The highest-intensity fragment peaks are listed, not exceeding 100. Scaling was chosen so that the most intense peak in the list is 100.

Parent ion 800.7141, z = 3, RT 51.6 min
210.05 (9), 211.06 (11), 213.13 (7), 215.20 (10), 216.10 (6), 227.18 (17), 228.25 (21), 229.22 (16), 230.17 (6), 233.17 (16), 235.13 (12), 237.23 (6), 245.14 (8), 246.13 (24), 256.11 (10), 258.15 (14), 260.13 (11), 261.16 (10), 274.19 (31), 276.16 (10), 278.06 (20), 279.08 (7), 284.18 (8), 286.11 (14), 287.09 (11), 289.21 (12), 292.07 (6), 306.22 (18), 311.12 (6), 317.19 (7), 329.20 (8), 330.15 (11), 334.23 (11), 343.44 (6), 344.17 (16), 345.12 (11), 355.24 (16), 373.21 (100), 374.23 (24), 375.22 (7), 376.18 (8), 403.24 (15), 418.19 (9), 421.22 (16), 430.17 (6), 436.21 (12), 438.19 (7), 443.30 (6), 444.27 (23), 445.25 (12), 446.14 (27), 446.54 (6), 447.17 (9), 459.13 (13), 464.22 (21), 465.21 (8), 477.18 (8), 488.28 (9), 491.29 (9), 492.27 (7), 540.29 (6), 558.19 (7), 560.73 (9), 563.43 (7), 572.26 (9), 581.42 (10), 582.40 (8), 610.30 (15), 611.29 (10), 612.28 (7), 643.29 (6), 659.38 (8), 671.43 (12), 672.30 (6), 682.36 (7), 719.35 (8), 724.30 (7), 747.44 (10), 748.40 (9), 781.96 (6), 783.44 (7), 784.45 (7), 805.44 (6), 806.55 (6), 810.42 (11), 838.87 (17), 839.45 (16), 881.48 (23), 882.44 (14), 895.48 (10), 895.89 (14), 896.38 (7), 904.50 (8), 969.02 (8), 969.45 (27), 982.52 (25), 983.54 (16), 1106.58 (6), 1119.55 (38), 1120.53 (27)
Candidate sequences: {"(carb)-FSWFIDDVEVHTAQTHAPEK": 0.90}
Formula: C109H154N28O34
Precursor mass error: +0.9 ppm
Matched intensity: 40%
Bond coverage: 14 of 19
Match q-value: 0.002
Precursor neutral mass: 2399.120 Da
Order taken from the database: F1-S2, D6-E9, E19-K20
Fragment matches: 276.16 = y2 | 373.21 = y3 | 444.27 = y4 | 581.42 = y5 | 682.36 = y6 | 810.42 = y7 | 881.48 = y8 | 982.52 = y9 | 1119.55 = y10 | 610.30 = y11^2 | 838.87 = y15^2 | 895.48 = y16^2 | 969.45 = y17^2 | 278.06 = b2 | 464.22 = b3 | 724.30 = b5 | 258.15 = y2-H2O | 355.24 = y3-H2O | 260.13 = b2-H2O | 436.21 = a3 | 374.23 = y3 isotope | 465.21 = b3 isotope | 882.44 = y8 isotope | 983.54 = y9 isotope | 1120.53 = y10 isotope

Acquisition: Species of origin: Homo sapiens. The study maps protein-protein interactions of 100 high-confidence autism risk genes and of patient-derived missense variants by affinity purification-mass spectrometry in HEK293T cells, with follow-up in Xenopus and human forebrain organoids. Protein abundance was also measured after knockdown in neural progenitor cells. Strep-tag affinity purification on MagStrep beads (KingFisher), on-bead reduction, alkylation and trypsin digestion, C18 desalting; NPC lysates processed by SP3 with Lys-C/trypsin; label-free LC-MS/MS on Orbitrap Fusion Lumos. The protease used was trypsin. Fragmented by HCD. Fragment m/z values are accurate only to about 0.5.